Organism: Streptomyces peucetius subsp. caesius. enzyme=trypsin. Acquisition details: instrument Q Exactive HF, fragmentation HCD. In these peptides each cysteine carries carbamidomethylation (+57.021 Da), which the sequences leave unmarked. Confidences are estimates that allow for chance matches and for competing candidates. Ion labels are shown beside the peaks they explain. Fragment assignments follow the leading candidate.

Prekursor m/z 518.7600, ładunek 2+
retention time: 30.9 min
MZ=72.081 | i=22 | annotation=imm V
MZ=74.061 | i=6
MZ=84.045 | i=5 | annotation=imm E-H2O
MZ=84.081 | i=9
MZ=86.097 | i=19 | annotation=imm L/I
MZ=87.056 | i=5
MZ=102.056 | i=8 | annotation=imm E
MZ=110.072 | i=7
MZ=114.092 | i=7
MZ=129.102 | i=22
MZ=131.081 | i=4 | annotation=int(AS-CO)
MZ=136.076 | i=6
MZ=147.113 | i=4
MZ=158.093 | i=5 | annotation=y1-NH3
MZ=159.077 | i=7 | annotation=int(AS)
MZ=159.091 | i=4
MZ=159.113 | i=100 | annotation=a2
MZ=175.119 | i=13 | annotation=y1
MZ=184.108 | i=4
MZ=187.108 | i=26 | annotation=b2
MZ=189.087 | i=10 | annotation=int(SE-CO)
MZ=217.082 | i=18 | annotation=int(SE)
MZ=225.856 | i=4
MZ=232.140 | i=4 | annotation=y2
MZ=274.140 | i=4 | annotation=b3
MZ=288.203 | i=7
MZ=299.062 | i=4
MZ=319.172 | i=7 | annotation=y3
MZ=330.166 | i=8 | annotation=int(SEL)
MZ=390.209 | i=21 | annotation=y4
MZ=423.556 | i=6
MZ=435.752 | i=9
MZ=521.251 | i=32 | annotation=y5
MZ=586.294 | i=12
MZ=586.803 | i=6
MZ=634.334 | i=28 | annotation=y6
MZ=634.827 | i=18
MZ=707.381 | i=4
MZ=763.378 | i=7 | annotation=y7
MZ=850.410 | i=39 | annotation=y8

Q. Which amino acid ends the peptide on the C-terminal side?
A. Arginine (R).

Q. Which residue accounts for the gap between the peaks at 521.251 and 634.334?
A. Gap: 113.083 | Match: leucine or isoleucine (L/I) | Residue mass: 113.084

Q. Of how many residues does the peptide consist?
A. Residues: 10.

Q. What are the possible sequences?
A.
* SVSELMASGR: 99%

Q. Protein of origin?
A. Urease subunit gamma (ureA, A0ABY6I4N3), residues 52 to 61.

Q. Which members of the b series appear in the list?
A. b2 and b3.

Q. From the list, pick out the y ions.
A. y1, y2, y3, y4, y5, y6, y7 and y8.